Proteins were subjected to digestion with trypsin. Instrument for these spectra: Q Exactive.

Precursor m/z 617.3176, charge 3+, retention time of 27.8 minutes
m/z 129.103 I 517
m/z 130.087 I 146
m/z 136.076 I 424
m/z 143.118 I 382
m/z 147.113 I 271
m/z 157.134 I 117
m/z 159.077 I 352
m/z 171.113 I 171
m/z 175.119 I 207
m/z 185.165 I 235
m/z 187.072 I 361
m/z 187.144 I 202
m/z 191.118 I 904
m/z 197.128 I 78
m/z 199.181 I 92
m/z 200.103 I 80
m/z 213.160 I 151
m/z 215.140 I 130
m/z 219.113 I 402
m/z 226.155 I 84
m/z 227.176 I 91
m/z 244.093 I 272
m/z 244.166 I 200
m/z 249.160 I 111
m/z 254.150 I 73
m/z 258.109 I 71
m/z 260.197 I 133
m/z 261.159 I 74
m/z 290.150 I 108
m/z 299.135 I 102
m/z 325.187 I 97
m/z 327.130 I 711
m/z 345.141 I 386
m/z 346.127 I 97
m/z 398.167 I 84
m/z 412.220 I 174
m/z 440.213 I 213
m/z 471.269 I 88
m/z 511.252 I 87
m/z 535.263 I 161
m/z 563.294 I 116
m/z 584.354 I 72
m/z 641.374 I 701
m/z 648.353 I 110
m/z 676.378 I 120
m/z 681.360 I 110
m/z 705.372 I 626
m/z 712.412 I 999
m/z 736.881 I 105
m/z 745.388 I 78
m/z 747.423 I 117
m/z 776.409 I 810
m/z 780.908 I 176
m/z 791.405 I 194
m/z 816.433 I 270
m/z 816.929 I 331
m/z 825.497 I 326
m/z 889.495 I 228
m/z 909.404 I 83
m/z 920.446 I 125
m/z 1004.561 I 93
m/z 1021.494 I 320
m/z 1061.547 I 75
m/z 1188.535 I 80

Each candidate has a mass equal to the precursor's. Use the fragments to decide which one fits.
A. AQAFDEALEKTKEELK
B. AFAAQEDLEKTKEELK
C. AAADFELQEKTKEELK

It is B, AFAAQEDLEKTKEELK. b and y ions matched in the spectrum: 5 for A, 10 for B and 4 for C.

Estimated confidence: 90%
Interpreted peaks: 191.12 [a_2], 129.10 [y_1-18], 219.11 [b_2], 816.93 [y_14(2+) isotope], 147.11 [y_1], 816.43 [y_14(2+)], 780.91 [y_13(2+)], 130.09 [y_1-17], 260.20 [y_2], 747.42 [y_6], 681.36 [y_11(2+)], 290.15 [b_3], 736.88 [y_12-17(2+)], 1004.56 [y_8], 745.39 [y_12(2+)]